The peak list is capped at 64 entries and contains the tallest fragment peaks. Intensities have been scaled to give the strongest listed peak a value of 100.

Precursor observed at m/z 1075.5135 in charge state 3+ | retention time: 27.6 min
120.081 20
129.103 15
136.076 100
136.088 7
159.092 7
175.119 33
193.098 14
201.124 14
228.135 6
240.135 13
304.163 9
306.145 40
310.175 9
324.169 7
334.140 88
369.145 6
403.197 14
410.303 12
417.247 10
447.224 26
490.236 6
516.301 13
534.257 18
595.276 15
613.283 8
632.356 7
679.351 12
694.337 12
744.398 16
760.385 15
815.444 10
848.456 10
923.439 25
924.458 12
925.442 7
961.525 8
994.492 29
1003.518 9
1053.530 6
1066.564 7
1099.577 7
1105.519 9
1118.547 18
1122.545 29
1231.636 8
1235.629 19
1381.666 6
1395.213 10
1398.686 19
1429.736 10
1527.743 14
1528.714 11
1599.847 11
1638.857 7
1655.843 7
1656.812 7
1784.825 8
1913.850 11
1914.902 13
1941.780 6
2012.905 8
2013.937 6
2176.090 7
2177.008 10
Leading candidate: (+42.01)-AGYLSPAAYLYVEEQEYLQAYEDVLER (99%)
Mods: acetylation on the N-terminus
Monoisotopic mass: 3223.5237 Da
Precursor error: -1.6 ppm
Intensity explained: 58%
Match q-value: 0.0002
Observed mass: 3223.519 Da
Peak assignments:
| m/z | ion |
|---|---|
| 136.076 | immonium Y |
| 334.140 | b3 |
| 306.145 | a3 |
| 175.119 | y1 |
| 1122.545 | y9 |
| 994.492 | y8 |
| 447.224 | b4 |
| 923.439 | y7 |
| 1398.686 | y11 |
| 1235.629 | y10 |
| 534.257 | b5 |
| 760.385 | y6 |
| 403.197 | PAAY internal |
| 1527.743 | y12 |
| 201.124 | LS internal |
| 240.135 | PAA internal |
| 1913.850 | y15 |
| 417.247 | y3 |
| 304.163 | y2 |
| 1105.519 | y9-NH3 |
| 1784.825 | y14 |
| 2012.905 | y16 |
| 1381.666 | y11-NH3 |

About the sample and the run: Single run from the rat cardiomyoblast cell line H9c2, labelled GA. Experimental condition: strain: H9c2. The proteins underwent trypsin digestion. Fragmentation was done with HCD.